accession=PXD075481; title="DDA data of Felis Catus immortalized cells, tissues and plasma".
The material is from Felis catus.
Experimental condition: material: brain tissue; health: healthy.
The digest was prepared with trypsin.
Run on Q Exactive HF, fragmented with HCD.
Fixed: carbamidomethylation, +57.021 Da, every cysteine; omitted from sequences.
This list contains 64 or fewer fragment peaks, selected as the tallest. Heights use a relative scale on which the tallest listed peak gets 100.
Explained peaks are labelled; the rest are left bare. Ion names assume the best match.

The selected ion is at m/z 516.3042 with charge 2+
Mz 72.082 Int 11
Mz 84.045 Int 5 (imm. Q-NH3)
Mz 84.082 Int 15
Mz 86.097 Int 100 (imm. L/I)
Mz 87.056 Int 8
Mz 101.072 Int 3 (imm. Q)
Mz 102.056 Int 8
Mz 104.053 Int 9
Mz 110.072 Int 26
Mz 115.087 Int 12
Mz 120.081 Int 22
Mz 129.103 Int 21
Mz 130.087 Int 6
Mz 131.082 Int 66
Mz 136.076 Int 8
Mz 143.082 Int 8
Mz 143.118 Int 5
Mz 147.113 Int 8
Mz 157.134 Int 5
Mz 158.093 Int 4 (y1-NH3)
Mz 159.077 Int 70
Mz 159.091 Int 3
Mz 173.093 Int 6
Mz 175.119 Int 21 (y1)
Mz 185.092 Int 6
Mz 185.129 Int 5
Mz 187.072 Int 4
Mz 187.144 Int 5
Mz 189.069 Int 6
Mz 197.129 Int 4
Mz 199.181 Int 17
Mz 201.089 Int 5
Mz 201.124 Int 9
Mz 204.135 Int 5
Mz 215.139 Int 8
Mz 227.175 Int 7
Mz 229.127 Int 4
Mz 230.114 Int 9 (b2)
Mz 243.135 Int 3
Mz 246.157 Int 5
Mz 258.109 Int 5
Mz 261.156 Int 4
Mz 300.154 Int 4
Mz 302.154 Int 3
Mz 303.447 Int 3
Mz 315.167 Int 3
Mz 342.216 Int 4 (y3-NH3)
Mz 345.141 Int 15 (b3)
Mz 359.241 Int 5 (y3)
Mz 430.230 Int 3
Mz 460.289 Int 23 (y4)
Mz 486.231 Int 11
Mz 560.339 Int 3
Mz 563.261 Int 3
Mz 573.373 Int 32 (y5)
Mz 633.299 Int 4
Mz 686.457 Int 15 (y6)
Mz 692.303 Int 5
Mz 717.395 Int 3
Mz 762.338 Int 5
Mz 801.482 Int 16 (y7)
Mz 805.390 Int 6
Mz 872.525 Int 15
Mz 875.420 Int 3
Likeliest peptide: TQDIITAIR isolated at M+1
Conf.: 90%
Other contenders: SAADIITLAR isolated at M+1, 5%
More than one sequence is compatible with the scan.
Modifications: none; Formula: C44H79N13O15; Theoretical neutral mass: 1029.5819 Da; Matched intensity: 34%; Cleavages seen: 6 of 8; Precursor neutral mass: 1030.594 Da (M+1 peak); Stretches of unproven order: T1-Q2, A7-I8
Probable co-eluting peptide: RDVDFELIKVEGK, 3+, precursor 516.61. Ions: y1 147.113, y2 204.135, b4 486.231, y5 560.339, b5 633.299, b6 762.338